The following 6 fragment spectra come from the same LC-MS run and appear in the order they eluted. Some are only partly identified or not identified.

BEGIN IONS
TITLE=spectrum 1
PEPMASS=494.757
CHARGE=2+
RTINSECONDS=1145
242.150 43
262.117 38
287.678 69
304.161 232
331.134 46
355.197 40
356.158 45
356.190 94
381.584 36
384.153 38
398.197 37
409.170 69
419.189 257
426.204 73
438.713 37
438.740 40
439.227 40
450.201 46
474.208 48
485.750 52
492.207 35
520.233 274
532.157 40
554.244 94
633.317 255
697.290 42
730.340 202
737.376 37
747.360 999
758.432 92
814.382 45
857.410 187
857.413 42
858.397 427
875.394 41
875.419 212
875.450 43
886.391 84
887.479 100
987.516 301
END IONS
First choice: IQNLTDER (99%)
Modifications: none; Source protein: TonB-dependent receptor (CCNA_00028, A0A0H3C5S7); Organism: Caulobacter vibrioides; Observed mass: 987.499 Da
Assignments: b2 at 242.150; y2 at 304.161; b3 at 356.190; y3 at 419.189; prec-H2O²⁺ at 485.750; y4 at 520.233; y5 at 633.317; y6-NH3 at 730.340; y6 at 747.360; b7 at 814.382; y7-H2O at 857.410; y7-NH3 at 858.397; y7 at 875.419

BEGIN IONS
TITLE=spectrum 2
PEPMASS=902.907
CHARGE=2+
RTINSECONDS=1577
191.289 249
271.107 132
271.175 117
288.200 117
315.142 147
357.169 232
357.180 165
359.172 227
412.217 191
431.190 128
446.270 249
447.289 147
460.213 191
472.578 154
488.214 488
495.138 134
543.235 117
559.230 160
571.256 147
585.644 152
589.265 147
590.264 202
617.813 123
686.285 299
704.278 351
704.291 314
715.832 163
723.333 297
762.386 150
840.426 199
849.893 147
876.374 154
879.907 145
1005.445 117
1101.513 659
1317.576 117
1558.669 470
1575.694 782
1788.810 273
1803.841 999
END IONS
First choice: EVMGATN[Deamidated]PENADEGTIR (65%)
Observed mass: 1803.799 Da
Assignments: y2-NH3 at 271.175; y2 at 288.200; internal VMGA at 359.172; y4 at 446.270; b5 at 488.214; b6-H2O at 571.256; b6 at 589.265; b7-H2O at 686.285; b7 at 704.291; y14²⁺ at 723.333; y10 at 1101.513; y12 at 1317.576; y15-H2O at 1558.669

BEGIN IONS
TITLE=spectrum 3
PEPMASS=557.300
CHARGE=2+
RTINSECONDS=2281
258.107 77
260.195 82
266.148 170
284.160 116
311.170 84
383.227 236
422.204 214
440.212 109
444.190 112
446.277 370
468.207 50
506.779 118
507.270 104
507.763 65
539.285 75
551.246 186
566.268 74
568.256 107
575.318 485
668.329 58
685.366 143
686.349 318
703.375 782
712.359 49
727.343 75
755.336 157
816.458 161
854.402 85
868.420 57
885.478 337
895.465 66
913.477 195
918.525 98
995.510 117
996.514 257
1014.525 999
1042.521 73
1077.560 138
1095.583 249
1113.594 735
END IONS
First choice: VES[Dehydrated]IQEWLK (85%)
Modifications: dehydration on S3; Source protein: Small ribosomal subunit protein bS16 (rpsP, B8GVS9); Organism: Caulobacter vibrioides; Observed mass: 1112.585 Da
Assignments: internal QE at 258.107; y2 at 260.195; internal S[Dehydrated]IQ at 311.170; internal ES[Dehydrated]IQ at 440.212; internal QEW at 444.190; y3 at 446.277; y8²⁺ at 507.763; b5 at 539.285; y4 at 575.318; b6 at 668.329; y5-H2O at 685.366; y5-NH3 at 686.349; y5 at 703.375; y6 at 816.458; b7 at 854.402; y7 at 885.478; y8-H2O at 996.514; y8 at 1014.525; prec at 1113.594

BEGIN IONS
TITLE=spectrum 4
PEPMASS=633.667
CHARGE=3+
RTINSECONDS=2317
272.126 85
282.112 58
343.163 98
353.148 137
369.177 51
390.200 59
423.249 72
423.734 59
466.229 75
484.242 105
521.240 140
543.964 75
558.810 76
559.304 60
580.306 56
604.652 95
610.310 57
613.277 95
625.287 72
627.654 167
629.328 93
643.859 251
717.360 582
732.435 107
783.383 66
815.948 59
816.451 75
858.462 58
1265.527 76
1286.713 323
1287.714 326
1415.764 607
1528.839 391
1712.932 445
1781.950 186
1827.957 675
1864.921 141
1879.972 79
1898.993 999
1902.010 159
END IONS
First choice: ADTT[Dehydrated]LEGLASLKPVMGEGK (35%); else ADT[Dehydrated]TLEGLASLKPVMGEGK (35%); else AD[Dehydrated]TTLEGLASLKPVMGEGK (20%)
Localization is not certain.
Source protein: acetyl-CoA C-acyltransferase (CCNA_03575, A0A0H3CFB3); Organism: Caulobacter vibrioides; Observed mass: 1897.979 Da
Assignments for the first candidate: b4-H2O at 353.148; y4 at 390.200; b5-H2O at 466.229; b5 at 484.242; y5 at 521.240; y11²⁺ at 558.810; b6 at 613.277; y13²⁺ at 643.859; y7 at 717.360; b8 at 783.383; y13 at 1286.713; y13 iso1 at 1287.714; y14 at 1415.764; y15 at 1528.839; y17 at 1712.932; y18 at 1827.957; prec at 1898.993

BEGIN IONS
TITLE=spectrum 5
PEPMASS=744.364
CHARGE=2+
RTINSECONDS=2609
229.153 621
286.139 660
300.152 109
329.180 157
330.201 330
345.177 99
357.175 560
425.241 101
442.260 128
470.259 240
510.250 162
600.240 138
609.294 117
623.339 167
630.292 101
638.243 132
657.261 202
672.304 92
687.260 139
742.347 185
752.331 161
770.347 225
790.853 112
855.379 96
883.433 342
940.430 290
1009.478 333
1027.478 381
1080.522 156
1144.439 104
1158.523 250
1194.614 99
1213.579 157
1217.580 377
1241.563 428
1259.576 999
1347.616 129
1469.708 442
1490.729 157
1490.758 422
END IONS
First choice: EFHDAGLLSGMTPL (99%)
Modifications: none; Source protein: Conserved hypothetical cytosolic protein (CCNA_01139, A0A0H3C6K4); Organism: Caulobacter vibrioides; Observed mass: 1486.713 Da
Assignments: y2 at 229.153; y3 at 330.201; internal DAGL at 357.175; b5 at 600.240; b12²⁺ at 630.292; b6 at 657.261; a7 at 742.347; b7-H2O at 752.331; b7 at 770.347; b8 at 883.433; b10-H2O at 1009.478; b10 at 1027.478; b11 at 1158.523; b12-H2O at 1241.563; b12 at 1259.576

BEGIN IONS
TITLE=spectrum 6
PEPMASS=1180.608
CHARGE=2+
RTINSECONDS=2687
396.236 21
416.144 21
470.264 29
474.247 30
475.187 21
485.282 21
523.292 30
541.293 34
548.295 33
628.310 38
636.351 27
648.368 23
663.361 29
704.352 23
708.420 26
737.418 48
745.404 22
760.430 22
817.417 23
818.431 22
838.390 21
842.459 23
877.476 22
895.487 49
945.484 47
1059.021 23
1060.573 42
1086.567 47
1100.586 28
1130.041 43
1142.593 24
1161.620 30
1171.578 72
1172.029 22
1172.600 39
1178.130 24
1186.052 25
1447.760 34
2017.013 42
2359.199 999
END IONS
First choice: STPIAATLSAFTGPVQ[Deamidated]IETNGQR (45%)
Observed mass: 2359.201 Da
Assignments: b5 at 470.264; y4 at 474.247; b6-H2O at 523.292; b6 at 541.293; b8-H2O at 737.418; y7 at 817.417; b9 at 842.459; b10-H2O at 895.487; b11 at 1060.573; y21²⁺ at 1086.567; y10 at 1142.593; b12 at 1161.620

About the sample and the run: Source organism: Caulobacter vibrioides NA1000. Experimental condition: strain: NA1000; material: whole cells. Protease for the digest: trypsin. Instrument: timsTOF Pro.